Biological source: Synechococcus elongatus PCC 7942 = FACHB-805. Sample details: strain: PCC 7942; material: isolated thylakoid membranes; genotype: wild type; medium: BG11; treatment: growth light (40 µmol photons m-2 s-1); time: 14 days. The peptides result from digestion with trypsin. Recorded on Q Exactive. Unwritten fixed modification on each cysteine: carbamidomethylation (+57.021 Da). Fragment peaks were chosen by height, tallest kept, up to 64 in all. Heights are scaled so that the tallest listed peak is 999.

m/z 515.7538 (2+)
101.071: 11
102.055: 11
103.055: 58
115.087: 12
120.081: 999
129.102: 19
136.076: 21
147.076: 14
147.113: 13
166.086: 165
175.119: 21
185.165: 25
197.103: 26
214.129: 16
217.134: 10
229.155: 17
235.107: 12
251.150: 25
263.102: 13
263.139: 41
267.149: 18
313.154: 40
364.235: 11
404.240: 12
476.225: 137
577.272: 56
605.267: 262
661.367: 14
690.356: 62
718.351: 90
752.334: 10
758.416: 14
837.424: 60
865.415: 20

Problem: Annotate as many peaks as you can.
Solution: y(1) +F (166.086), y(2) +F (313.154), b(2) +GR (214.129), b(4) +FD (476.225), b(5) +E (605.267), b(6) +I (718.351), b(7) +F (865.415), b(2)-NH3 (197.103), a(5) (577.272), a(6) (690.356), a(7) (837.424), int. FD-CO (235.107), int. FD (263.102), Imm-E (102.055), Imm-F (120.081)

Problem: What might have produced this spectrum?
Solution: GRFDEIFF
Posterior probability: 98%
Lower-ranked matches: none in contention

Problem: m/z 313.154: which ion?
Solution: That peak, m/z 313.154, is y(2): the last 2 residues (FF), charge 1+.